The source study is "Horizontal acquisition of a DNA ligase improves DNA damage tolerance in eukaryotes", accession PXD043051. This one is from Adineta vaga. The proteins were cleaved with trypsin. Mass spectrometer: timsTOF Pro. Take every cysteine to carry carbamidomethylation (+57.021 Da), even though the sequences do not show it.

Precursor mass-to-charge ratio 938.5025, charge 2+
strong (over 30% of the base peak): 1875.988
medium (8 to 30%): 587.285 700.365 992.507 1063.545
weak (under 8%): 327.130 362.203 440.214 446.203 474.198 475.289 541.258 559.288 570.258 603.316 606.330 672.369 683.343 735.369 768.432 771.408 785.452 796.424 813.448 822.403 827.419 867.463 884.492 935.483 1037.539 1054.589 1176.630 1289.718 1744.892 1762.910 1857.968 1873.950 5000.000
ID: LPDNFLIAGLSEMISQK [secure, 99%]
Elemental formula: C84H138N20O26S
Theoretical neutral mass: 1874.9812 Da
Share of listed intensity explained: 90%
Bond coverage: 12 of 16
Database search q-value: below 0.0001
Annotated peaks: 327.130 (internal-PDN); 362.203 (y3); 440.214 (b4); 474.198 (internal-PDNF); 475.289 (y4); 559.288 (a5); 570.258 (b5-NH3); 587.285 (b5); 606.330 (y5); 672.369 (a6); 683.343 (b6-NH3); 700.365 (b6); 735.369 (y6); 785.452 (a7); 796.424 (b7-NH3); 813.448 (b7); 822.403 (y7); 867.463 (b8-NH3); 884.492 (b8); 935.483 (y8); 992.507 (y9); 1054.589 (b10); 1063.545 (y10); 1176.630 (y11); 1289.718 (y12); 1744.892 (y16-H2O); 1762.910 (y16); 1875.988 (parent)